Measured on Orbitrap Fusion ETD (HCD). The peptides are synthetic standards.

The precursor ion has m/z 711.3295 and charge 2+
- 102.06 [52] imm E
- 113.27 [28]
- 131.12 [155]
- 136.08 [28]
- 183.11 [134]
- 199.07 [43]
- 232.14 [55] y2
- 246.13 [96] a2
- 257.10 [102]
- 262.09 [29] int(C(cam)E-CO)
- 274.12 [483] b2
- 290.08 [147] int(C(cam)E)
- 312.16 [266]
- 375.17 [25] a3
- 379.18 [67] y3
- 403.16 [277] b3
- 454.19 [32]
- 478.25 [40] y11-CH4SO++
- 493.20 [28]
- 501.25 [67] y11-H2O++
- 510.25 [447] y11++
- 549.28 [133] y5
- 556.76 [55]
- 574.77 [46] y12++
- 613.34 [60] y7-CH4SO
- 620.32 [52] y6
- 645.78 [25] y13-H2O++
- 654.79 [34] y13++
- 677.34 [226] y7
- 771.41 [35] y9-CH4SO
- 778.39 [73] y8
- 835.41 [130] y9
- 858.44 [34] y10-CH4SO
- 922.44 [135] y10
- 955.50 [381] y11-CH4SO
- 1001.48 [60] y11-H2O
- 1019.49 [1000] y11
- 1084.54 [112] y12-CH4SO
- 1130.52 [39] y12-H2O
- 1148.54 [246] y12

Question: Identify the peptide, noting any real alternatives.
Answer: LC(cam)EPSGTGAGIM(ox)GR [99%]

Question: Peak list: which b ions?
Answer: b2 and b3.

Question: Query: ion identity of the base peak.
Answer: The annotation at m/z 1019.49 is y11, which stands for the last 11 residues (PSGTGAGIMGR), charge 1+.

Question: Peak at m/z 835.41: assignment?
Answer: At m/z 835.41: y9, corresponding to the last 9 residues (GTGAGIMGR), charge 1+.